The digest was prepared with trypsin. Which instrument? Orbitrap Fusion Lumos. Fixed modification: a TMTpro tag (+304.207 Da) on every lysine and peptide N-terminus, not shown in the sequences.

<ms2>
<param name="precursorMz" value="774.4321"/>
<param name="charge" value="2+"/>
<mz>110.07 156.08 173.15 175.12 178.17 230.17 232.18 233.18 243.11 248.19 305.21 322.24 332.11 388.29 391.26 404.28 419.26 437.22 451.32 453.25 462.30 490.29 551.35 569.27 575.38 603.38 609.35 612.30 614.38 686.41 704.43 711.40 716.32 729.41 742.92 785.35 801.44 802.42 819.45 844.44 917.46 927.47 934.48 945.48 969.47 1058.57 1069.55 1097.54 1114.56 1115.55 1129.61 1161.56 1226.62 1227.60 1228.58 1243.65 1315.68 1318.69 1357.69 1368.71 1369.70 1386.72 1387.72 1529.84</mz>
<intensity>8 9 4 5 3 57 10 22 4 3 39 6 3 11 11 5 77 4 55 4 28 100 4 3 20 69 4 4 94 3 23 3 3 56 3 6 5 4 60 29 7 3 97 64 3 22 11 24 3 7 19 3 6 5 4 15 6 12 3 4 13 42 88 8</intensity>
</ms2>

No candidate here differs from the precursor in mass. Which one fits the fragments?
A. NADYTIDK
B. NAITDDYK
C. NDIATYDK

Choice B, NAITDDYK.

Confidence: 99%
Peak assignments: {"305.21": "whole tag", "332.11": "TDD internal", "391.26": "a1", "419.26": "b1", "451.32": "y1", "462.30": "a2", "490.29": "b2", "575.38": "a3", "603.38": "b3", "614.38": "y2", "686.41": "b4-H2O", "704.43": "b4", "711.40": "y3-H2O", "729.41": "y3", "801.44": "b5-H2O", "802.42": "b5-NH3", "819.45": "b5", "844.44": "y4", "917.46": "b6-NH3", "927.47": "y5-H2O", "934.48": "b6", "945.48": "y5", "1058.57": "y6", "1069.55": "a7", "1097.54": "b7", "1129.61": "y7"}